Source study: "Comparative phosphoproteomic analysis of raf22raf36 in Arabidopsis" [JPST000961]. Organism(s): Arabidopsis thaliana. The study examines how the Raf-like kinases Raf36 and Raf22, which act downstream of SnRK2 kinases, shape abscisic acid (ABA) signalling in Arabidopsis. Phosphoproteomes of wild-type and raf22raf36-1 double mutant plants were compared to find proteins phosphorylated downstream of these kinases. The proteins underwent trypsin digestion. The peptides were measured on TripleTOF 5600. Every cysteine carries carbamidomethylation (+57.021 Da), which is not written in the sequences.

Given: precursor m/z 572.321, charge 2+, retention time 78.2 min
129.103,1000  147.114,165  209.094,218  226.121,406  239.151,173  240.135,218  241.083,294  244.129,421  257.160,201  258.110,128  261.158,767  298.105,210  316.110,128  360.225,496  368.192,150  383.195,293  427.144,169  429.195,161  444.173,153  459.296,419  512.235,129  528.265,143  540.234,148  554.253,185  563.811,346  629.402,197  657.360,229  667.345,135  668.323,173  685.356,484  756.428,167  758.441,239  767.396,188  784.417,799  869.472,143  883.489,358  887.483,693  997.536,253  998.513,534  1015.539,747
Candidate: KQEEGIVVNK
Chance of being right: 99%
Alternatives: none
PTMs: none
Formula: C49H86N14O17
Theoretical neutral mass: 1142.6295 Da
Share of listed intensity explained: 82%
Bond coverage: 8 of 9
Neutral mass: 1142.627 Da
Peak labels:
* 147.114 = y1
* 261.158 = y2
* 360.225 = y3
* 459.296 = y4
* 629.402 = y6
* 758.441 = y7
* 887.483 = y8
* 1015.539 = y9
* 257.160 = b2
* 685.356 = b6
* 784.417 = b7
* 883.489 = b8
* 997.536 = b9
* 129.103 = y1-H2O
* 244.129 = y2-NH3
* 869.472 = y8-H2O
* 998.513 = y9-NH3
* 239.151 = b2-H2O
* 240.135 = b2-NH3
* 368.192 = b3-H2O
* 554.253 = b5-H2O
* 667.345 = b6-H2O
* 668.323 = b6-NH3
* 767.396 = b7-NH3
* 657.360 = a6
* 756.428 = a7
* 563.811 = precursor-NH3(2+)
* 258.110 = int(QE)
* 444.173 = int(QEEG)